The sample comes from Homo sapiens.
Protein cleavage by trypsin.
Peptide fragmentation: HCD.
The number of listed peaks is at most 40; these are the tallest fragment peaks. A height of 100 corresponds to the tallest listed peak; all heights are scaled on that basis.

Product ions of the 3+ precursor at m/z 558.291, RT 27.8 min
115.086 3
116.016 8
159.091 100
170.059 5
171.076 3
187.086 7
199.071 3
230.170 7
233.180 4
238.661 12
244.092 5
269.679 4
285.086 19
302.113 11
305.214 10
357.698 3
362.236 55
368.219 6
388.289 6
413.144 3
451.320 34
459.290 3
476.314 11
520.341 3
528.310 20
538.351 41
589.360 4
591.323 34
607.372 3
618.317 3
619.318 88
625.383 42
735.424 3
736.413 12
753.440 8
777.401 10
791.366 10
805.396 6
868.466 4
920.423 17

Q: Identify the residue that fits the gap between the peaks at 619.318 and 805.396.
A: Taking the difference yields 186.078, in agreement with tryptophan (W), residue mass 186.079.

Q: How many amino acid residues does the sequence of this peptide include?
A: 9 residues in total.

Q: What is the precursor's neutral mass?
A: Subtract 1.00728 from the m/z and multiply the result by 3: 1671.851 Da.

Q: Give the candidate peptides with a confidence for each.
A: (tmtpro)-GPC(cam)WDQSSK(tmtpro), 0.99

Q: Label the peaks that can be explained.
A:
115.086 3 unassigned
116.016 8 unassigned
159.091 100 imm. W
170.059 5 unassigned
171.076 3 unassigned
187.086 7 unassigned
199.071 3 unassigned
230.170 7 unassigned
233.180 4 unassigned
238.661 12 unassigned
244.092 5 int DQ
269.679 4 y2++
285.086 19 unassigned
302.113 11 int WD
305.214 10 intact tag
357.698 3 unassigned
362.236 55 b1
368.219 6 y4-H2O++
388.289 6 unassigned
413.144 3 unassigned
451.320 34 y1
459.290 3 b2
476.314 11 unassigned
520.341 3 y2-H2O
528.310 20 unassigned
538.351 41 y2
589.360 4 unassigned
591.323 34 a3
607.372 3 y3-H2O
618.317 3 unassigned
619.318 88 b3
625.383 42 y3
735.424 3 y4-H2O
736.413 12 y4-NH3
753.440 8 y4
777.401 10 a4
791.366 10 unassigned
805.396 6 b4
868.466 4 y5
920.423 17 b5

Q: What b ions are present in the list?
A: b1, b2, b3, b4 and b5.

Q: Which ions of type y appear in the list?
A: y1, y2, y3, y4 and y5.

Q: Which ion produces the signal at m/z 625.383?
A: m/z 625.383 is due to y3, that is, the last 3 residues (SSK), charge 1+.